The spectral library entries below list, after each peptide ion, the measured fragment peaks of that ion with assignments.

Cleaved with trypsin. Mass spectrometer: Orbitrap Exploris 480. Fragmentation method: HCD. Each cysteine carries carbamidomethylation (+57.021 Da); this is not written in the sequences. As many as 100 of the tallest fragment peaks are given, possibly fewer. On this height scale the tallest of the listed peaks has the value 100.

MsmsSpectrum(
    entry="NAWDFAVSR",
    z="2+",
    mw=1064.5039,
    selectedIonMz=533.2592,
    moz=[120.080, 123.025, 129.100, 130.063, 136.074, 139.019, 140.116, 141.064, 147.111, 149.043, 158.090, 159.090, 166.030, 175.116, 180.735, 182.025, 184.168, 186.084, 201.709, 221.082, 225.040, 238.786, 239.091, 262.148, 272.428, 299.057, 318.051, 352.087, 365.058, 394.083, 432.251, 516.096, 579.317, 694.342, 880.423, 961.435],
    I=[18, 91, 25, 17, 20, 42, 21, 25, 21, 29, 82, 73, 41, 14, 13, 25, 19, 40, 15, 39, 49, 13, 53, 25, 16, 31, 14, 31, 46, 95, 32, 91, 75, 100, 72, 24],
    annotation=["F immonium", "", "", "", "", "", "", "", "", "", "a2", "W immonium", "", "y1", "", "", "", "b2", "", "", "", "", "", "y2", "", "", "", "", "", "", "y4", "", "y5", "y6", "y7", ""]
)
Est. probability: 0.99

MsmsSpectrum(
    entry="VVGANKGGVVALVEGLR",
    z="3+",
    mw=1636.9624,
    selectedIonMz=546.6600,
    moz=[120.081, 129.102, 133.086, 136.076, 144.405, 158.093, 171.149, 175.119, 177.112, 180.971, 199.145, 226.118, 243.145, 253.227, 296.233, 302.431, 345.225, 401.973, 409.288, 469.322, 474.269, 488.307, 510.324, 510.816, 532.329, 537.330, 541.666, 556.315, 573.333, 584.312, 599.371, 655.378, 683.386, 686.424, 711.896, 720.422, 720.924, 754.431, 757.459, 769.958, 770.448, 782.450, 856.524, 952.562, 1012.613, 1013.626, 1069.641, 1197.045, 1275.078],
    I=[22, 29, 40, 12, 8, 15, 100, 17, 9, 73, 44, 17, 11, 33, 11, 9, 29, 8, 24, 9, 43, 8, 11, 16, 29, 12, 11, 11, 51, 15, 11, 9, 14, 40, 10, 29, 40, 16, 53, 13, 9, 18, 25, 11, 12, 19, 49, 10, 10],
    annotation=["", "", "", "", "", "y1-NH3", "a2", "y1", "", "", "b2", "", "internal NK", "", "", "", "y3", "", "", "", "y4", "", "", "", "", "", "", "y5-NH3", "y5", "", "y12 2+", "", "b8", "y6", "", "y15 2+", "y15 2+ iso1", "", "y7", "y16 2+", "", "b9", "y8", "b11", "y10", "", "y11", "", ""]
)
Est. probability: 0.99

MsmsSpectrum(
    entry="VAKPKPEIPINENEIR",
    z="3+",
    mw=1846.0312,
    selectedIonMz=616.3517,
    moz=[120.079, 129.101, 133.041, 136.074, 140.117, 143.116, 145.303, 147.111, 171.111, 175.116, 183.147, 200.136, 211.142, 226.152, 227.096, 271.904, 288.199, 340.181, 370.197, 395.851, 418.262, 466.794, 480.787, 492.752, 531.285, 549.286, 565.322, 573.361, 598.309, 660.321, 693.424, 764.459, 774.367, 863.522, 887.447, 984.503, 985.494, 1012.672, 1323.678, 1891.198],
    I=[10, 92, 11, 17, 45, 21, 10, 15, 23, 27, 32, 12, 12, 22, 11, 10, 16, 10, 9, 10, 17, 14, 11, 39, 10, 17, 27, 22, 11, 22, 19, 15, 100, 27, 28, 84, 45, 13, 11, 11],
    annotation=["", "", "", "", "", "a2", "", "", "b2", "y1", "internal IP-CO", "internal AK", "internal IP", "internal KP", "", "", "y2", "internal PEI", "", "", "", "", "b9 2+", "y8 2+", "y4", "y9 2+", "", "", "", "y5", "", "", "y6", "b8", "y7", "y8", "", "", "y11", ""]
)
Est. probability: 0.99